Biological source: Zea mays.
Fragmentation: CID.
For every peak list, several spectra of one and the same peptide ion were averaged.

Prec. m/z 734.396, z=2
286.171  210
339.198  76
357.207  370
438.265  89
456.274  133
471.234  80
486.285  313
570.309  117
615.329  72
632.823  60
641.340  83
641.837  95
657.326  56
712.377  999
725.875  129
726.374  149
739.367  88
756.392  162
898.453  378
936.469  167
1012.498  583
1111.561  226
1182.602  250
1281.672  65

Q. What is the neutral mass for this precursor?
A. Take the m/z, subtract 1.00728, multiply what remains by 2, and you get 1466.777 Da.

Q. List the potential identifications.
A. SVVAVNWPEPLEK
Assignment confidence: 99%
Could also be: -

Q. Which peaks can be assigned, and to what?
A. 286.171: b3, 339.198: b4-H2O, 357.207: b4, 438.265: b5-H2O, 456.274: b5, 471.234: AVNW internal, 486.285: y4, 570.309: b6, 615.329: y5, 632.823: y11-NH3²⁺, 641.340: y11²⁺, 641.837: y11²⁺ 13C, 712.377: y6, 725.875: parent-NH3²⁺, 726.374: parent-NH3²⁺ 13C, 739.367: b7-NH3, 756.392: b7, 898.453: y7, 1012.498: y8, 1111.561: y9, 1182.602: y10, 1281.672: y11